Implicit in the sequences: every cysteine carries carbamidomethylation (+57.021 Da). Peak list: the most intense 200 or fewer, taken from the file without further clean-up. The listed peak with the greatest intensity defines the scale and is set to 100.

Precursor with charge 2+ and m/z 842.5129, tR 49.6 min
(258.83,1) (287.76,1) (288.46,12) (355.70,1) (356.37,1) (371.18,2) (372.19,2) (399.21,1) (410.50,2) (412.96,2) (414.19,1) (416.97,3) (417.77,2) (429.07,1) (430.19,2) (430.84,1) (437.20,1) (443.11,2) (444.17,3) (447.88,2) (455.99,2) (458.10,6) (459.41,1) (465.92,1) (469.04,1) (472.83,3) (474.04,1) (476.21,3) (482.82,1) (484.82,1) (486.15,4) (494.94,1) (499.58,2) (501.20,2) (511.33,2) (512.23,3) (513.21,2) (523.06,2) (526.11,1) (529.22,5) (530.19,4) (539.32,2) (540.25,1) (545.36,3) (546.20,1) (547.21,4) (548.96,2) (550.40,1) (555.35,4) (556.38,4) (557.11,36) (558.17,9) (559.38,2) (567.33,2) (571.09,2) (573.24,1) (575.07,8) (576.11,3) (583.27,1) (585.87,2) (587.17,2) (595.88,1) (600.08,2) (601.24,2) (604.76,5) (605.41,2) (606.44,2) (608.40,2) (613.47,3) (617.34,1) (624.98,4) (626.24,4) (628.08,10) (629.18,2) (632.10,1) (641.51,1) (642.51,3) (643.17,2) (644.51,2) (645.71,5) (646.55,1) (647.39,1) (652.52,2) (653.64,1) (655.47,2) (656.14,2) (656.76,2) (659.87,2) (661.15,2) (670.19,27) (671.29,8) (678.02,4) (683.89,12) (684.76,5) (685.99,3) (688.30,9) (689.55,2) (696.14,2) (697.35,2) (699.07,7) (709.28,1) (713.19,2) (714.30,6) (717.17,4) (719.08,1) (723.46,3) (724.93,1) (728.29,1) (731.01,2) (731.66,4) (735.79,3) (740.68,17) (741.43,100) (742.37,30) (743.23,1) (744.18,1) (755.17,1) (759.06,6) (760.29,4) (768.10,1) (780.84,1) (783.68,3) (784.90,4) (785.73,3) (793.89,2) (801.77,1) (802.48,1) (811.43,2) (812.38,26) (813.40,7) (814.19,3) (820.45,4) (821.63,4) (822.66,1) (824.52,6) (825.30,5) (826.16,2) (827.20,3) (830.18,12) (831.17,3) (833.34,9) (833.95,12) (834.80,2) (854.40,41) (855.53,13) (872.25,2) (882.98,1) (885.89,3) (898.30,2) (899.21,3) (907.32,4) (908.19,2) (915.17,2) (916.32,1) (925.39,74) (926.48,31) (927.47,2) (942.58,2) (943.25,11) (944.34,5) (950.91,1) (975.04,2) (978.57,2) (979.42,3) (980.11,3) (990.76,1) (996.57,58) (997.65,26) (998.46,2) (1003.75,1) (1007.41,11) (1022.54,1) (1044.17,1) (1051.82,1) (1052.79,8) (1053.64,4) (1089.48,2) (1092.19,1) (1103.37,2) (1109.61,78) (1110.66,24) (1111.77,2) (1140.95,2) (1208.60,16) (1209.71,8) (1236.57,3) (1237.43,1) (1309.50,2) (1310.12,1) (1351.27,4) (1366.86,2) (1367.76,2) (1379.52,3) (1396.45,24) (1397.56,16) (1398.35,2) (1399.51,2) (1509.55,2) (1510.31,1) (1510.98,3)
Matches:
1. GFLGTVIAAIPVKEIR - confident, 99%
Mods: none
Formula: C79H134N20O20
Calculated mass: 1683.0083 Da
Mass error: +1.7 ppm
Intensity explained: 66%
Bond coverage: 11 of 15
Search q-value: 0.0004
Protein match: Fe-S cluster assembly protein SufD (C8U37_1127, A0A2T5IIV9)
Protein's organism: Trichococcus patagoniensis
Precursor neutral mass: 1683.011 Da
Annotated peaks:
m/z 416.97: y(3)
m/z 458.10: b(5)-H2O
m/z 476.21: b(5)
m/z 545.36: y(4)
m/z 546.20: y(4) isotope
m/z 547.21: a(6)
m/z 557.11: b(6)-H2O
m/z 558.17: b(6)-H2O isotope
m/z 575.07: b(6)
m/z 576.11: b(6) isotope
m/z 626.24: y(5)-H2O
m/z 670.19: b(7)-H2O
m/z 671.29: b(7)-H2O isotope
m/z 683.89: y(13)²⁺
m/z 688.30: b(7)
m/z 740.68: y(14)²⁺
m/z 741.43: y(6)
m/z 742.37: y(6) isotope
m/z 812.38: b(9)-H2O
m/z 813.40: b(9)-H2O isotope
m/z 830.18: b(9)
m/z 831.17: b(9) isotope
m/z 833.34: prec-H2O²⁺
m/z 854.40: y(7)
m/z 855.53: y(7) isotope
m/z 925.39: y(8)
m/z 926.48: y(8) isotope
m/z 943.25: b(10)
m/z 944.34: b(10) isotope
m/z 979.42: y(9)-NH3
m/z 996.57: y(9)
m/z 997.65: y(9) isotope
m/z 1109.61: y(10)
m/z 1110.66: y(10) isotope
m/z 1208.60: y(11)
m/z 1209.71: y(11) isotope
m/z 1396.45: b(14)
m/z 1397.56: b(14) isotope

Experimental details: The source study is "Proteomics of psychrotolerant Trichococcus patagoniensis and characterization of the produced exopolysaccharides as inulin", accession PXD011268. The sample under study is from Trichococcus patagoniensis. Conditions of this sample: strain: DSM 18806T; material: cells; treatment: growth at 30 °C; extract: French press lysate, in-gel tryptic digest; fraction: gel slice b. Digestion: trypsin. Measured on LTQ Orbitrap (CID). The fragment scans are low resolution (about ±0.5 m/z).